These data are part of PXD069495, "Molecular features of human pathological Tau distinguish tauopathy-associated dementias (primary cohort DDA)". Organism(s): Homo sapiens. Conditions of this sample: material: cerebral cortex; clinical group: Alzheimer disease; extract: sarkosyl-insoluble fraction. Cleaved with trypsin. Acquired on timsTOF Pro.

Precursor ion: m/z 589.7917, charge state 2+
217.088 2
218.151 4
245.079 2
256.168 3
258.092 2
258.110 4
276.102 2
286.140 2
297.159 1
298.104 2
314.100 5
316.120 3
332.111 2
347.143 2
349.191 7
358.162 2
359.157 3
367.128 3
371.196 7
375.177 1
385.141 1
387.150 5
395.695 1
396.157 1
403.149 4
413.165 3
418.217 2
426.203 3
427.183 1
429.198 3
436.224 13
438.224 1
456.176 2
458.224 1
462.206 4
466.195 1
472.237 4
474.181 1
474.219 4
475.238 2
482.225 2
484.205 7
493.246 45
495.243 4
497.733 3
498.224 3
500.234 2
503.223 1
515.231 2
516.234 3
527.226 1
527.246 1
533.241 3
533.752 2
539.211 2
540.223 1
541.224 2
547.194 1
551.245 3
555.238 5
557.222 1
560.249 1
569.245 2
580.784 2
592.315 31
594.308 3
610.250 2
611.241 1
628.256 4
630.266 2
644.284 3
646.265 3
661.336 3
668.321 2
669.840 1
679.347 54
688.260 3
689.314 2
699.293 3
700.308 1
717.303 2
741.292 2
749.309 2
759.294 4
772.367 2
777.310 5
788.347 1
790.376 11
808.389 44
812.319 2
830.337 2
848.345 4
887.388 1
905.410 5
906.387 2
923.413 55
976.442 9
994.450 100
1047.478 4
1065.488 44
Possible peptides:
* LAADESVGSMAK (prob. 99%)
Modified residues: none
Formula: C48H83N13O19S
Monoisotopic mass: 1177.5649 Da
Mass error: +3.4 ppm
Bond coverage: 10 of 11
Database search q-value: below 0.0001
Protein: Fructose-bisphosphate aldolase C (ALDOC, P09972)
Location: 31-42
Observed mass: 1177.569 Da
Termini: one end was not made by the enzyme
Stretches of unproven order: A11-K12
Explained peaks:
y2+ +AK	218.151
y3+ +M	349.191
y4+ +S	436.224
y5+ +G	493.246
y6+ +V	592.315
y7+ +S	679.347
y8+ +E	808.389
y9+ +D	923.413
y9++	462.206
y10+ +A	994.450
y10++	497.733
y11+ +A	1065.488
y11++	533.241
b3+ +LAA	256.168
b4+ +D	371.196
b5+ +E	500.234
y4-H2O+	418.217
y5-H2O+	475.238
y7-H2O+	661.336
y8-H2O+	790.376
y8-H2O++	395.695
y9-H2O+	905.410
y9-NH3+	906.387
y10-H2O+	976.442
y11-H2O+	1047.478
b5-H2O+	482.225
b6-H2O+	569.245
b7-H2O+	668.321
precursor-H2O++	580.784
internal DE	245.079
internal GSM-H2O	258.092
internal AAD	258.110
internal GSM	276.102
internal DES-H2O	314.100
internal DES	332.111
internal AADE	387.150
internal ADES	403.149